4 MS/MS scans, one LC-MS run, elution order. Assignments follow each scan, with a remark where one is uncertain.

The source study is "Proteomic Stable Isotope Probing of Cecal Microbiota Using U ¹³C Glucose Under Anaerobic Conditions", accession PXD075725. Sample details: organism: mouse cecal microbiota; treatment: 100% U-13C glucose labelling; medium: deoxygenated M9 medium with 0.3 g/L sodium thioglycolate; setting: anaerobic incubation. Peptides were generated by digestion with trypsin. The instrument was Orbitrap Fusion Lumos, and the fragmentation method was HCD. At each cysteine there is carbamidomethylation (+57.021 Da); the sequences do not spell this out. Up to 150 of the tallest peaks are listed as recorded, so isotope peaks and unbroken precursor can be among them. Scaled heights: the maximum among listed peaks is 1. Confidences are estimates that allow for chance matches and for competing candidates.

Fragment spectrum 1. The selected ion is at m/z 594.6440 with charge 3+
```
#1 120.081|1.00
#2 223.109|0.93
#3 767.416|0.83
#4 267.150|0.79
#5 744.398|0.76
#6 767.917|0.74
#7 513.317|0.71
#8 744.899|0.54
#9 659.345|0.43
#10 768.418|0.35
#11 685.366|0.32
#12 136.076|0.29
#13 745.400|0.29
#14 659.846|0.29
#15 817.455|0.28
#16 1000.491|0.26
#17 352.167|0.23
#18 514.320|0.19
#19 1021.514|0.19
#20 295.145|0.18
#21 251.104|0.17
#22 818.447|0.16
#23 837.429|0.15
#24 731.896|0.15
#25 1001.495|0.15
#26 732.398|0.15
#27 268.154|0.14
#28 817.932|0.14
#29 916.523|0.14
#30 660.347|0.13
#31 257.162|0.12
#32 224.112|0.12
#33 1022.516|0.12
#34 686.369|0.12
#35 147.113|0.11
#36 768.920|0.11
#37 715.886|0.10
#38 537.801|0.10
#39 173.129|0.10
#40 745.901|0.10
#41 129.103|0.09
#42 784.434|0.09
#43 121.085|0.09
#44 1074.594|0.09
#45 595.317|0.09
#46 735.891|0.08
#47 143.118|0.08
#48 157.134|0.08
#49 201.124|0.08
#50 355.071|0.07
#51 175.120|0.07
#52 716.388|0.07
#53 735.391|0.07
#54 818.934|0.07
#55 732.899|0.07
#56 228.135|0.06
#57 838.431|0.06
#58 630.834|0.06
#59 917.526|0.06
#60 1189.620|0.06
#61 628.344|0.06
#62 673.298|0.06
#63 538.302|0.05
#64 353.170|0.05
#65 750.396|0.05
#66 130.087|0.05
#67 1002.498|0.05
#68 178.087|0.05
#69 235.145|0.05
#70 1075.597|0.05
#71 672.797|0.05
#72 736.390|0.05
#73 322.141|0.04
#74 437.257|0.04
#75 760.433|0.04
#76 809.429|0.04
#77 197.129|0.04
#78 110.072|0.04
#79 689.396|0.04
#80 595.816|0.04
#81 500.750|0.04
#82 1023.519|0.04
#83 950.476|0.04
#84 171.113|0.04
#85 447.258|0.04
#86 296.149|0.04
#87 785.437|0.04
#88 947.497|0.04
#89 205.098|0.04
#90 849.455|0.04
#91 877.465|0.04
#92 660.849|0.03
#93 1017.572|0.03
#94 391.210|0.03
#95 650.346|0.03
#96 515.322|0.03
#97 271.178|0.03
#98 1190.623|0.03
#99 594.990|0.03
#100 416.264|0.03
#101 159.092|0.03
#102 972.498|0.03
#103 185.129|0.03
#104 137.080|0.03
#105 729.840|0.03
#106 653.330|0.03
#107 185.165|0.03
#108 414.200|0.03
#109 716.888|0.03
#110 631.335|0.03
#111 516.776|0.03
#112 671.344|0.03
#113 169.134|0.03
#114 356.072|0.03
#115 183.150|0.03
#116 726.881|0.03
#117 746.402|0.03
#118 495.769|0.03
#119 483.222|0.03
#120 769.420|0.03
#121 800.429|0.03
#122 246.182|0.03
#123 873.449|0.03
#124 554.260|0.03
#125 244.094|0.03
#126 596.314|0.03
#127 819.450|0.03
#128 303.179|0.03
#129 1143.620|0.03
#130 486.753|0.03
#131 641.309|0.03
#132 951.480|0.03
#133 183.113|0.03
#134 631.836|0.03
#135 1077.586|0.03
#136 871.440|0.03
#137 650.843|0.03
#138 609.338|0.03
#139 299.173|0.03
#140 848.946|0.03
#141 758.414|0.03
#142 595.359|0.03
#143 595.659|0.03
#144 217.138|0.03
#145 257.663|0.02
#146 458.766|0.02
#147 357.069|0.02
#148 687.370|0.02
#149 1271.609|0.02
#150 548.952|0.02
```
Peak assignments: 120.081 [imm. F]; 121.085 [imm. F iso1]; 129.103 [y1-H2O]; 130.087 [y1-NH3]; 143.118 [int(GL-CO)]; 147.113 [y1]; 171.113 [int(GL)]; 173.129 [int(TV-CO)]; 183.113 [int(TV-H2O)]; 201.124 [int(TV)]; 205.098 [int(FG)]; 228.135 [int(GLG)]; 244.094 [int(GAD)]; 246.182 [y2]; 267.150 [a2]; 268.154 [a2 iso1]; 295.145 [b2]; 296.149 [b2 iso1]; 299.173 [int(GLGA)]; 352.167 [b3]; 353.170 [b3 iso1]; 447.258 [y4]; 458.766 [y9²⁺]; 537.801 [y11²⁺]; 538.302 [y11²⁺ iso1]; 630.834 [y13²⁺]; 631.335 [y13²⁺ iso1]; 631.836 [y13²⁺ iso2]; 659.345 [y14²⁺]; 659.846 [y14²⁺ iso1]; 660.347 [y14²⁺ iso2]; 660.849 [y14²⁺ iso3]; 689.396 [y6]; 715.886 [y15²⁺]; 716.388 [y15²⁺ iso1]; 716.888 [y15²⁺ iso2]; 735.391 [y16-H2O²⁺]; 735.891 [y16-NH3²⁺]; 736.390 [y16-NH3²⁺ iso1]; 744.398 [y16²⁺]; 744.899 [y16²⁺ iso1]; 745.400 [y16²⁺ iso2]; 745.901 [y16²⁺ iso3]; 760.433 [y7]; 800.429 [y8-NH3]; 817.455 [y8]; 817.932 [y17²⁺]; 916.523 [y9]; 917.526 [y9 iso1]; 1017.572 [y10]; 1074.594 [y11]; 1075.597 [y11 iso1]; 1189.620 [y12]; 1190.623 [y12 iso1]
Peptide call: FFGLGADGTVGANKNSVK [near certain, 99%]

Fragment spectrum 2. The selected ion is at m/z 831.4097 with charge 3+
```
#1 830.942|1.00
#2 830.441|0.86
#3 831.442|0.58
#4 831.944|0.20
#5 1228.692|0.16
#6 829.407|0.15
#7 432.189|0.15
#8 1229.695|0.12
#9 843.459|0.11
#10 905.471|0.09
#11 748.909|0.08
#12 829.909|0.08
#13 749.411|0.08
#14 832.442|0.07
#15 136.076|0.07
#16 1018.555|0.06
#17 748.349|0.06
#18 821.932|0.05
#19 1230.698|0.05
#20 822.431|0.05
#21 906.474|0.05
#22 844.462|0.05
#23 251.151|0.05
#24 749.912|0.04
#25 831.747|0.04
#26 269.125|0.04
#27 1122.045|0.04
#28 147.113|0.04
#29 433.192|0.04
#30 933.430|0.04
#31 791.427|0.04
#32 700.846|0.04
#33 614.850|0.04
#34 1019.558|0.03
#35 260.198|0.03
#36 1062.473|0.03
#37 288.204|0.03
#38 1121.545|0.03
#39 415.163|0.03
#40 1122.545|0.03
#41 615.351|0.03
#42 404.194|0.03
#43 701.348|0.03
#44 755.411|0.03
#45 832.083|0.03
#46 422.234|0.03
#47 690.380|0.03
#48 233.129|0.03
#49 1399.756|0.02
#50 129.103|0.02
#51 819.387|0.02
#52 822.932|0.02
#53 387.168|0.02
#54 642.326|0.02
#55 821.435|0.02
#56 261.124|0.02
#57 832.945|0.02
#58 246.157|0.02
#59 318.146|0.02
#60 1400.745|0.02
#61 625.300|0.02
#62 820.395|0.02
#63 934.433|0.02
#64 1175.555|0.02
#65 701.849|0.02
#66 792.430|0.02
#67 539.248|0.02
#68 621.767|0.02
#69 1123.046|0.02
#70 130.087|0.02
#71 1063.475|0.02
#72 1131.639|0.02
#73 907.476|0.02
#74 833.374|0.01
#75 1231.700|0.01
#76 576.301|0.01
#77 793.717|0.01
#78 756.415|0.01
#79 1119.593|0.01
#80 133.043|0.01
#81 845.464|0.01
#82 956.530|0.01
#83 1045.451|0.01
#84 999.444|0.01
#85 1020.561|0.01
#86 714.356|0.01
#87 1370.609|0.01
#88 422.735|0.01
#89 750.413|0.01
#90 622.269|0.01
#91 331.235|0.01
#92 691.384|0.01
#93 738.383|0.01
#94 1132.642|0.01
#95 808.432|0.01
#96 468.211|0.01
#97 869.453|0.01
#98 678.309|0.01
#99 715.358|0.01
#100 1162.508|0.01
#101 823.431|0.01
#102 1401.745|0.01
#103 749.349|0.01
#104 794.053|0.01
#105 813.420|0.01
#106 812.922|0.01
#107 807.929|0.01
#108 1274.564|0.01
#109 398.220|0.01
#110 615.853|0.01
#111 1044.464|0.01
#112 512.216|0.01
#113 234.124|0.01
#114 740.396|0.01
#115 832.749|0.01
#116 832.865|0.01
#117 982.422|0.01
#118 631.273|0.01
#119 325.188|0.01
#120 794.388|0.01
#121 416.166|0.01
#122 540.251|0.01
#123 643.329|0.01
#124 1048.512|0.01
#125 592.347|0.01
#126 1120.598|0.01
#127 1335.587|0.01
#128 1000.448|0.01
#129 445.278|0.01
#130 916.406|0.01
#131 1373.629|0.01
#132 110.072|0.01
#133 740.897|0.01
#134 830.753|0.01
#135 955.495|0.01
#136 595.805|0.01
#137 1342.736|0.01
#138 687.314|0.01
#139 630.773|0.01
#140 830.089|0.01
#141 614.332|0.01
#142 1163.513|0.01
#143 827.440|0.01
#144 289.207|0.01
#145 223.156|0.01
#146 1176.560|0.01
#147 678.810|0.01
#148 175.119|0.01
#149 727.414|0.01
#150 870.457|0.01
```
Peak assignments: 110.072 [imm. H]; 175.119 [y1]; 223.156 [a2]; 246.157 [y2]; 251.151 [b2]; 398.220 [b3]; 678.309 [y13-H2O²⁺]; 678.810 [y13-H2O²⁺ iso1]; 687.314 [y13²⁺]; 793.717 [y21³⁺]; 794.053 [y21³⁺ iso1]; 794.388 [y21³⁺ iso2]; 869.453 [b7]; 870.457 [b7 iso1]; 1119.593 [b9]; 1120.598 [b9 iso1]; 1121.545 [y20²⁺]; 1122.045 [y20²⁺ iso1]; 1122.545 [y20²⁺ iso2]; 1123.046 [y20²⁺ iso3]; 1274.564 [y12]; 1373.629 [y13]
Peptide call: LHFETLQLHVGQEQPDSATDAR [very likely, 90%]
Probably mixed in: YPGNPLLNTGSTNALK, charge 2, m/z 830.44; its peaks: 147.113 [y1]; 260.198 [y2]; 261.124 [b2]; 318.146 [b3]; 331.235 [y3]; 432.189 [b4]; 445.278 [y4]; 642.326 [b6]; 690.380 [y7]; 755.411 [b7]; 791.427 [y8]; 905.471 [y9]; 1018.555 [y10]; 1131.639 [y11]; 1228.692 [y12]; 1342.736 [y13]; 1399.756 [y14]

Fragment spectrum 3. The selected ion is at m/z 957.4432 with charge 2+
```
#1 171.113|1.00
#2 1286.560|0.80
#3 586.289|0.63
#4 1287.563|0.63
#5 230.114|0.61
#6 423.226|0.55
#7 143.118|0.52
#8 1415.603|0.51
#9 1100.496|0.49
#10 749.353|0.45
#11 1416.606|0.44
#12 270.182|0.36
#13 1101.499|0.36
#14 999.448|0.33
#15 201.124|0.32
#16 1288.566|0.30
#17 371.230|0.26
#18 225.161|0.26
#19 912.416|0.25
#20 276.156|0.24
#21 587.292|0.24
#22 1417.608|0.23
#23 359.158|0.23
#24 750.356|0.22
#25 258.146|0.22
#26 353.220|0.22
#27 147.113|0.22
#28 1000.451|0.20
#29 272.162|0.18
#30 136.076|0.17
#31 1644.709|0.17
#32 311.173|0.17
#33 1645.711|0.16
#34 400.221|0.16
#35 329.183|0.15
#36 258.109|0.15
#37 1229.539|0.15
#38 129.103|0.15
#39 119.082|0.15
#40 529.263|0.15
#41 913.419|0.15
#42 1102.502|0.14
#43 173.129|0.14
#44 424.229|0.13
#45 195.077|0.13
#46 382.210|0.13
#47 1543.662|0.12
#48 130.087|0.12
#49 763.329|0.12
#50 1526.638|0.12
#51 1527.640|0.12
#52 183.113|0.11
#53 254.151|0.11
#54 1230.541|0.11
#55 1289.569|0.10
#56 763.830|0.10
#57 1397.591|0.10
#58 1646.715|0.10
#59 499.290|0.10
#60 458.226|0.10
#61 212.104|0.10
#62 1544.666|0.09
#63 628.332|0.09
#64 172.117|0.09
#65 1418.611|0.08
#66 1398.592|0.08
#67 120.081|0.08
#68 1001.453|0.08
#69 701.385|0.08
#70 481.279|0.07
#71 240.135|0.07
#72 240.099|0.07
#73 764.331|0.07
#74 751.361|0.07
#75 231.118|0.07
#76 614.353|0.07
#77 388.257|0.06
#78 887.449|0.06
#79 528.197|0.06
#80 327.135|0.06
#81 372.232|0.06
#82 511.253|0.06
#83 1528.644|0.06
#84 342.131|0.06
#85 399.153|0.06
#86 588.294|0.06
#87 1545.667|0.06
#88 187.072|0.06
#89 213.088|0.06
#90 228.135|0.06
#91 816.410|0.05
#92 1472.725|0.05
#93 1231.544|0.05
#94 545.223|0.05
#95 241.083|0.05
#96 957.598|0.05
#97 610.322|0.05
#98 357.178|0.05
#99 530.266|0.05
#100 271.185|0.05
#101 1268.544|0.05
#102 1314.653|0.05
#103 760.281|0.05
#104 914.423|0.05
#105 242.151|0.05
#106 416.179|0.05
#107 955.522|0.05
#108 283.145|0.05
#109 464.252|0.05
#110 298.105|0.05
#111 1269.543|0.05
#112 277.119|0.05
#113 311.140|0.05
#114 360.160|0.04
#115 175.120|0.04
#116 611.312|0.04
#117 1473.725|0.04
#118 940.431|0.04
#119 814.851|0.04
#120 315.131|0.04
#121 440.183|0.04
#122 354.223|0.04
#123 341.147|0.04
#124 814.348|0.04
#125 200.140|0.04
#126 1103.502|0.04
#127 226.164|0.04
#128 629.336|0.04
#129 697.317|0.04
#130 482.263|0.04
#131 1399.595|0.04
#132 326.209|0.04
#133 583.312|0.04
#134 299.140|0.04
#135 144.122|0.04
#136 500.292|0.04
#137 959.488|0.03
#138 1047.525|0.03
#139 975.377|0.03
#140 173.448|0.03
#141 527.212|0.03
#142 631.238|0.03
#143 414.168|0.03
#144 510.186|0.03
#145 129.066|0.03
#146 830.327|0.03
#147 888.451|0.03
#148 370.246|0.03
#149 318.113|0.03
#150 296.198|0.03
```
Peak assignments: 129.103 [y1-H2O]; 130.087 [y1-NH3]; 136.076 [imm. Y]; 143.118 [a2]; 144.122 [a2 iso1]; 147.113 [y1]; 171.113 [b2]; 172.117 [b2 iso1]; 228.135 [int(GVA)]; 240.099 [int(AEG-H2O)]; 254.151 [b3-H2O]; 258.109 [int(AEG)]; 258.146 [y2-H2O]; 272.162 [b3]; 276.156 [y2]; 311.173 [b4-H2O]; 329.183 [b4]; 357.178 [int(GVAE)]; 371.230 [int(LTGV)]; 372.232 [int(LTGV) iso1]; 400.221 [int(NITA)]; 481.279 [b6-H2O]; 499.290 [b6]; 500.292 [b6 iso1]; 610.322 [b7-H2O]; 628.332 [b7]; 629.336 [b7 iso1]; 830.327 [y6]; 1229.539 [y10]; 1230.541 [y10 iso1]; 1231.544 [y10 iso2]; 1268.544 [y11-H2O]; 1269.543 [y11-H2O iso1]; 1286.560 [y11]; 1287.563 [y11 iso1]; 1288.566 [y11 iso2]; 1289.569 [y11 iso3]; 1397.591 [y12-H2O]; 1398.592 [y12-H2O iso1]; 1399.595 [y12-H2O iso2]; 1415.603 [y12]; 1416.606 [y12 iso1]; 1417.608 [y12 iso2]; 1418.611 [y12 iso3]
Peptide call: GLTGVAEGNITADEYM[Oxidation]EK [toss-up, 60%]; or GLTGAVEGNITADEYM[Oxidation]EK [long shot, 35%]
Two adjacent residues could be the other way round.

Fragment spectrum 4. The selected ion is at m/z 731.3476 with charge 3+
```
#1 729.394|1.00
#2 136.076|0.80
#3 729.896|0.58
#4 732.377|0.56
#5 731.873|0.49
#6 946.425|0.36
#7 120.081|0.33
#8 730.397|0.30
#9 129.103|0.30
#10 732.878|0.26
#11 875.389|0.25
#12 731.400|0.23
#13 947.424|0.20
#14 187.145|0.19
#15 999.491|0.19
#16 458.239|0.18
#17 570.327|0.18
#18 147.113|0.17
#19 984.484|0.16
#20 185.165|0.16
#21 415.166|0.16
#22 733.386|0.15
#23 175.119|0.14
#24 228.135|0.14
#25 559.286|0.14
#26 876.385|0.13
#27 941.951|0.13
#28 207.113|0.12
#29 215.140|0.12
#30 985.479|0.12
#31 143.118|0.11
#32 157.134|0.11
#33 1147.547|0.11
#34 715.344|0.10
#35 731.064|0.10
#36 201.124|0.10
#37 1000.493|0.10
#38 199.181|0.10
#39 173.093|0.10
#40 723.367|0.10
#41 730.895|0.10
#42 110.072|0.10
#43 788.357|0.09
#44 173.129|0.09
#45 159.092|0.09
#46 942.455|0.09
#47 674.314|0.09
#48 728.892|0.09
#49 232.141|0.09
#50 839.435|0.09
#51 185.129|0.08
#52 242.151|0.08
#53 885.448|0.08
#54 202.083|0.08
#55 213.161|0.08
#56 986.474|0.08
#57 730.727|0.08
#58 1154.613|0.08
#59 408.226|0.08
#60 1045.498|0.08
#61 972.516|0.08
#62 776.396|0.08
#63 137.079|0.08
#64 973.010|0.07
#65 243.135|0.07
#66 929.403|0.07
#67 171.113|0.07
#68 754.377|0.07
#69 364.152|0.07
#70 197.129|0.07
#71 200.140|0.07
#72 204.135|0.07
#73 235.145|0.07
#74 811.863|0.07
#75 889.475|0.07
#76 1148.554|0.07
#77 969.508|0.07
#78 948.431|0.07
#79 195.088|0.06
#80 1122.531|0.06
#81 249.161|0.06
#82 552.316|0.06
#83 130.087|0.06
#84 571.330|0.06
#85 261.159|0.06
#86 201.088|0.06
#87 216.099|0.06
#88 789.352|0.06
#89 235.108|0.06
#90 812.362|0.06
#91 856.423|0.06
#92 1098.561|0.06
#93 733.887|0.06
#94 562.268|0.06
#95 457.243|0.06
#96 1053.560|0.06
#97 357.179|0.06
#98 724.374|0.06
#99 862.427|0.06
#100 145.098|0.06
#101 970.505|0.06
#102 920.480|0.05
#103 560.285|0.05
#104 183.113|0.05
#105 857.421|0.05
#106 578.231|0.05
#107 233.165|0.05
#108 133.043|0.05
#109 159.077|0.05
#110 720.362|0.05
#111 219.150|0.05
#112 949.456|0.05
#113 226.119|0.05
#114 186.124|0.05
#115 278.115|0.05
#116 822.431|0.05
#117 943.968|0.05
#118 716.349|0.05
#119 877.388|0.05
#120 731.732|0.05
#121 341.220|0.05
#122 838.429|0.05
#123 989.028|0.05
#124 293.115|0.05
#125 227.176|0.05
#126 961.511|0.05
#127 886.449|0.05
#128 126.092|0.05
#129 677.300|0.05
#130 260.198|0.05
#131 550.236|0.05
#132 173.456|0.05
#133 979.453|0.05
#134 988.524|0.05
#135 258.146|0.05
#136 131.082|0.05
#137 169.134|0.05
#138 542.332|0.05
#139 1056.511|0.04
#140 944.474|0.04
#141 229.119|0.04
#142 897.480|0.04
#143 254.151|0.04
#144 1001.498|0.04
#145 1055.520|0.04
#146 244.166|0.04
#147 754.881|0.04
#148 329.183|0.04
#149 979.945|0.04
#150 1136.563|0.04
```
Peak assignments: 136.076 [imm. Y]; 137.079 [imm. Y iso1]; 173.129 [a2]; 175.119 [y1]; 183.113 [b2-H2O]; 201.124 [b2]; 232.141 [y2]; 244.166 [a3]; 254.151 [b3-H2O]; 258.146 [int(VAS)]; 415.166 [int(PMAD)]; 457.243 [b5]; 458.239 [y4]; 542.332 [a6]; 552.316 [b6-H2O]; 559.286 [y5]; 560.285 [y5 iso1]; 570.327 [b6]; 571.330 [b6 iso1]; 578.231 [int(PMADY)]; 674.314 [y6]; 677.300 [int(PMADYV)]; 788.357 [y7]; 811.863 [y15²⁺]; 812.362 [y15²⁺ iso1]; 875.389 [y8]; 876.385 [y8 iso1]; 877.388 [y8 iso2]; 929.403 [y9-NH3]; 946.425 [y9]; 947.424 [y9 iso1]; 948.431 [y9 iso2]; 984.484 [b10]; 985.479 [b10 iso1]; 986.474 [b10 iso2]; 1045.498 [y10]; 1147.547 [b11]; 1148.554 [b11 iso1]
Peptide call: LSAQGIPMADYVASNDTPEGR [near certain, 99%]
Probably mixed in: LNLHEIYGDFGGK, charge 2, m/z 731.87; its peaks: 147.113 [y1]; 204.135 [y2]; 228.135 [b2]; 261.159 [y3]; 341.220 [b3]; 408.226 [y4]; 856.423 [y8]; 1055.520 [b9]; 1122.531 [y10]